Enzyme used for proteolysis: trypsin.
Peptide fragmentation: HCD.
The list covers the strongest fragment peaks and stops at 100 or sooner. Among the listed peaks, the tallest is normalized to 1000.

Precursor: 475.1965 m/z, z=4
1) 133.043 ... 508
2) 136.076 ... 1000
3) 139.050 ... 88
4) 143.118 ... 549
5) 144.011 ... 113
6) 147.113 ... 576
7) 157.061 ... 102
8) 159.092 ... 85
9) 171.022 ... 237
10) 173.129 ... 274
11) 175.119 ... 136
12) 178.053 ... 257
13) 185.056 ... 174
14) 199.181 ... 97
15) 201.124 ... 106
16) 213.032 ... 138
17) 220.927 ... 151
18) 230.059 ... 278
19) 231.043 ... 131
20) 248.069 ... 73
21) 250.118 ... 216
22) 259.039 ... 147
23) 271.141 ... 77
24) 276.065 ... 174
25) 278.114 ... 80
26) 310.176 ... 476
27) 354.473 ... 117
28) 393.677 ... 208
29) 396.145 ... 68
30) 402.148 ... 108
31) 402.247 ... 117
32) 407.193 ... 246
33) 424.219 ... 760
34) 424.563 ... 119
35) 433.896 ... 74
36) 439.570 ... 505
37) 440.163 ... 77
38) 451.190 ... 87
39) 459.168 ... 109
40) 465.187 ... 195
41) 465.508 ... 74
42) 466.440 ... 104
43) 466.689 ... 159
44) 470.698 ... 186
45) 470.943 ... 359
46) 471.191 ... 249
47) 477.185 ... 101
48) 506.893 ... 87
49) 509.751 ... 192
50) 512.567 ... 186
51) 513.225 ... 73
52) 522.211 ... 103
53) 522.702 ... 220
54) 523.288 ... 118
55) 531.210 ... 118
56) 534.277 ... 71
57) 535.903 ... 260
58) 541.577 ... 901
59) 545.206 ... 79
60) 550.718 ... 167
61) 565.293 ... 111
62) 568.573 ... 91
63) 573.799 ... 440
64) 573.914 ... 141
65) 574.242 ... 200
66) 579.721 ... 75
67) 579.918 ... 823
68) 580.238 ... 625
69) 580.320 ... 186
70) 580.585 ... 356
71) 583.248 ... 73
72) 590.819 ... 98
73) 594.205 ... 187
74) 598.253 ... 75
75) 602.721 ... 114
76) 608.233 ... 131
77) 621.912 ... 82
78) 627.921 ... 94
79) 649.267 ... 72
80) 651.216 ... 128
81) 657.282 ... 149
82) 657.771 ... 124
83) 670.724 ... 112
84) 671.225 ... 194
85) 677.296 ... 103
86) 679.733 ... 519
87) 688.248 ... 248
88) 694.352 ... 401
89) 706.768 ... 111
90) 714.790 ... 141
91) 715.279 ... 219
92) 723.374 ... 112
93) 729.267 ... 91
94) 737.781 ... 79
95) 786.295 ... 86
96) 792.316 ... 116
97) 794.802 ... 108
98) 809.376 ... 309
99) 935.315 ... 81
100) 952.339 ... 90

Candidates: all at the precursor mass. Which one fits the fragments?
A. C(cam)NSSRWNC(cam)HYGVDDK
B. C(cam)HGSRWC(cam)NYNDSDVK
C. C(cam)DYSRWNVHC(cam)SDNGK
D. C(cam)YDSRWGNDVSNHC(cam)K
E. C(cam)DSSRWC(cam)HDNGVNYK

Option E, C(cam)DSSRWC(cam)HDNGVNYK. Ion types: b and y; matched: 2 for A, 3 for B, 4 for C, 3 for D and 20 for E.

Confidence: near certain
Marked peaks: a1+ (133.04), Y immonium (136.08), y1+ (147.11), W immonium (159.09), a2+ (248.07), internal NY-CO (250.12), internal NGV (271.14), b2+ (276.07), internal NY (278.11), y2+ (310.18), b9+++ (402.15), y3-NH3+ (407.19), y3+ (424.22), b10+++ (440.16), b11+++ (459.17), parent-H2O++++ (470.70), parent-NH3++++ (470.94), parent-NH3++++ isotope (471.19), y12+++ (512.57), y4+ (523.29), y13+++ (541.58), b8++ (545.21), y14+++ (579.92), b9-NH3++ (594.21), b9++ (602.72), b11-NH3++ (679.73), b11++ (688.25), y6+ (694.35), b12-NH3++ (729.27), b12++ (737.78), b13-NH3++ (786.30), b6+ (792.32), b13++ (794.80), y7+ (809.38), b7-NH3+ (935.32), b7+ (952.34)